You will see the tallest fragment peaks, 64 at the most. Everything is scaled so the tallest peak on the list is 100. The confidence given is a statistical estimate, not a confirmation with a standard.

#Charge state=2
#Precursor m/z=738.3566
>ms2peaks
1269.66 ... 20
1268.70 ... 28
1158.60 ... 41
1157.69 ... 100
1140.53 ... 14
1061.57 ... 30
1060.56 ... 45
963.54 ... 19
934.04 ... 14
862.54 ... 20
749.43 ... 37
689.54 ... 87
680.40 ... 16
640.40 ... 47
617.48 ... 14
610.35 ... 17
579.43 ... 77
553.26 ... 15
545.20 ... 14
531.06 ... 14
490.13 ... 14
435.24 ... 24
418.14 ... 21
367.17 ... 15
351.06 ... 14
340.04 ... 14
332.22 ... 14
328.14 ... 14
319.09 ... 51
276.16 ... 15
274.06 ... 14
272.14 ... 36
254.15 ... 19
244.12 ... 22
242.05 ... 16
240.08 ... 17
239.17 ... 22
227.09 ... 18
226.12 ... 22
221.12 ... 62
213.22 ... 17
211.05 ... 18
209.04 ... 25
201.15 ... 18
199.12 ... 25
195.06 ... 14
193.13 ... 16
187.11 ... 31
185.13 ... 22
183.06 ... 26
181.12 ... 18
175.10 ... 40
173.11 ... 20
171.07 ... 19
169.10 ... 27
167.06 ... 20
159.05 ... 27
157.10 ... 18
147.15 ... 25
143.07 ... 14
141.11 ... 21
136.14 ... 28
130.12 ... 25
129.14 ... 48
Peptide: HT(ph)PPTIGGSLPYR (high)
Chemical formula: C63H99N18O21P
Precursor error: +1.1 ppm
Bonds covered: 7 of 12
From protein: Abl interactor 2 (Abi2, P62484)
Residues: 293-305
Taxon: Mus musculus
Peak assignments: {"136.14": "imm. Y", "157.10": "y1-H2O", "175.10": "y1", "221.12": "b2-H3PO4", "319.09": "b2", "435.24": "y3", "531.06": "y10++", "579.43": "y11++", "689.54": "p-H3PO4++", "749.43": "y7", "862.54": "y8", "963.54": "y9", "1060.56": "y10", "1061.57": "y10 iso1", "1157.69": "y11", "1158.60": "y11 iso1"}

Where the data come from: The sample was prepared from Mus musculus. Mass spectrometer: Orbitrap Fusion Lumos. Fragments were measured at unit resolution, so match them within 0.5 m/z.